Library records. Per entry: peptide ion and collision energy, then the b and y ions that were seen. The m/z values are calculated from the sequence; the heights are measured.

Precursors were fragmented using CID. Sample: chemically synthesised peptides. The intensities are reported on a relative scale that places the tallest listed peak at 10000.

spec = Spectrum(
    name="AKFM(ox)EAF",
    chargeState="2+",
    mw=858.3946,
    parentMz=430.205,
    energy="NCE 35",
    ms2={166.086: (5698, "y1"), 200.139: (1801, "b2"), 237.123: (800, "y2"), 347.665: (3201, "b6^2"), 366.166: (1300, "y3"), 394.686: (200, "y6^2"), 494.243: (2000, "b4"), 513.201: (300, "y4"), 623.286: (1400, "b5"), 660.270: (3301, "y5"), 694.323: (10000, "b6"), 788.365: (100, "y6")}
)

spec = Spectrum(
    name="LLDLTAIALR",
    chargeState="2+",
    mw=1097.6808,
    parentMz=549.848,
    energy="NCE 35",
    ms2={175.119: (400, "y1"), 227.175: (1899, "b2"), 272.184: (200, "y5^2"), 288.203: (1700, "y2"), 342.202: (2900, "b3"), 359.240: (3000, "y3"), 379.250: (100, "y7^2"), 455.286: (2500, "b4"), 472.324: (4299, "y4"), 493.306: (4600, "y9^2"), 543.361: (2600, "y5"), 556.334: (400, "b5"), 627.371: (2300, "b6"), 644.409: (6099, "y6"), 740.455: (2200, "b7"), 757.493: (2100, "y7"), 811.492: (1300, "b8"), 872.520: (10000, "y8"), 924.576: (700, "b9"), 985.604: (500, "y9")}
)

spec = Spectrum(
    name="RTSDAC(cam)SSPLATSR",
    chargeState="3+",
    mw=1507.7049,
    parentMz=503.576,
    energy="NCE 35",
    ms2={175.119: (405, "y1"), 217.622: (270, "y4^2"), 262.151: (676, "y2"), 266.130: (270, "b5^2"), 274.164: (270, "y5^2"), 322.690: (8647, "y6^2"), 346.145: (1081, "b6^2"), 363.199: (1621, "y3"), 366.206: (1351, "y7^2"), 389.661: (1081, "b7^2"), 409.722: (540, "y8^2"), 433.177: (6484, "b8^2"), 434.236: (3513, "y4"), 460.215: (811, "b4"), 481.703: (2433, "b9^2"), 489.737: (946, "y9^2"), 525.256: (270, "y10^2"), 531.252: (946, "b5"), 538.245: (1757, "b10^2"), 547.320: (1216, "y5"), 573.764: (2162, "b11^2"), 582.769: (135, "y11^2"), 624.288: (2162, "b12^2"), 626.285: (811, "y12^2"), 644.373: (10000, "y6"), 667.804: (270, "b13^2"), 676.809: (135, "y13^2"), 691.283: (1487, "b6"), 731.405: (811, "y7"), 778.315: (946, "b7"), 818.437: (811, "y8"), 865.347: (3108, "b8")}
)

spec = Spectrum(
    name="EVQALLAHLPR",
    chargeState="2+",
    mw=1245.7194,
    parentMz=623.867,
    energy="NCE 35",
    ms2={229.118: (200, "b2"), 272.172: (4299, "y2"), 357.177: (1200, "b3"), 385.256: (4399, "y3"), 410.264: (3201, "y7^2"), 428.214: (1899, "b4"), 445.782: (600, "y8^2"), 488.285: (100, "b9^2"), 509.811: (3000, "y9^2"), 522.315: (7500, "y4"), 541.298: (2700, "b5"), 559.346: (1801, "y10^2"), 593.352: (10000, "y5"), 654.382: (1400, "b6"), 706.436: (9902, "y6"), 725.419: (1700, "b7"), 819.520: (4700, "y7"), 862.478: (3501, "b8"), 890.557: (4299, "y8"), 975.562: (4800, "b9"), 1018.616: (1500, "y9"), 1072.615: (200, "b10"), 1117.684: (100, "y10")}
)

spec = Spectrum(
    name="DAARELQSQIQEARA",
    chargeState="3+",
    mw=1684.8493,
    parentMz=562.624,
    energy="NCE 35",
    ms2={187.071: (300, "b2"), 246.156: (900, "y2"), 258.108: (200, "b3"), 287.651: (800, "y5^2"), 317.193: (2100, "y3"), 328.672: (300, "b6^2"), 344.193: (1500, "y6^2"), 392.701: (2600, "b7^2"), 408.222: (600, "y7^2"), 414.210: (500, "b4"), 436.217: (1600, "b8^2"), 446.236: (3601, "y4"), 451.738: (2400, "y8^2"), 500.246: (5098, "b9^2"), 515.767: (900, "y9^2"), 543.252: (1200, "b5"), 556.788: (200, "b10^2"), 572.309: (200, "y10^2"), 574.294: (10000, "y5"), 620.818: (3301, "b11^2"), 636.831: (200, "y11^2"), 656.336: (1600, "b6"), 685.339: (3601, "b12^2"), 687.378: (4700, "y6"), 714.881: (400, "y12^2"), 720.857: (2000, "b13^2"), 750.400: (1200, "y13^2"), 784.395: (2700, "b7"), 798.908: (900, "b14^2"), 815.437: (700, "y7"), 871.427: (600, "b8"), 902.469: (1300, "y8"), 999.485: (2300, "b9"), 1112.569: (700, "b10")}
)

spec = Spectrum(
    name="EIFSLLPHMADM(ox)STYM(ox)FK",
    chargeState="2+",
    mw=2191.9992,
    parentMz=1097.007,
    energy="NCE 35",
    ms2={441.217: (862, "y3"), 590.318: (862, "b5"), 604.280: (172, "y4"), 697.283: (345, "y11^2"), 703.403: (1035, "b6"), 705.328: (345, "y5"), 745.809: (1724, "y12^2"), 792.360: (345, "y6"), 802.351: (517, "y13^2"), 858.893: (172, "y14^2"), 876.902: (172, "b15^2"), 902.409: (690, "y15^2"), 937.514: (517, "b8"), 939.395: (1724, "y7"), 950.420: (172, "b16^2"), 975.944: (1207, "y16^2"), 1023.954: (517, "b17^2"), 1032.486: (172, "y17^2"), 1054.422: (862, "y8"), 1068.555: (1035, "b9"), 1125.459: (862, "y9"), 1139.592: (517, "b10"), 1254.619: (1379, "b11"), 1256.500: (1035, "y10"), 1393.558: (517, "y11"), 1401.654: (172, "b12"), 1490.611: (10000, "y12"), 1589.734: (345, "b14"), 1603.695: (862, "y13"), 1752.797: (172, "b15")}
)

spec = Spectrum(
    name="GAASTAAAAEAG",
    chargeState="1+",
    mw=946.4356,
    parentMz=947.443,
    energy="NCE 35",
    ms2={489.230: (200, "y6"), 530.257: (300, "b7"), 560.267: (100, "y7"), 601.294: (800, "b8"), 672.331: (1600, "b9"), 801.374: (4500, "b10"), 819.384: (300, "y10"), 872.411: (10000, "b11")}
)

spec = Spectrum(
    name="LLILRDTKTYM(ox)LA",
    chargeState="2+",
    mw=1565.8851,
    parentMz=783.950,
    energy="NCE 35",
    ms2={340.259: (714, "b3"), 350.174: (1428, "y3"), 513.238: (714, "y4"), 609.445: (3572, "b5"), 614.285: (2142, "y5"), 670.866: (3572, "y11^2"), 682.884: (2142, "b11^2"), 724.472: (8569, "b6"), 727.408: (1428, "y12^2"), 739.426: (8569, "b12^2"), 742.380: (4285, "y6"), 825.519: (5713, "b7"), 843.428: (5713, "y7"), 953.614: (10000, "b8"), 958.455: (714, "y8"), 1054.662: (3572, "b9"), 1217.725: (4285, "b10"), 1227.640: (714, "y10"), 1340.724: (714, "y11")}
)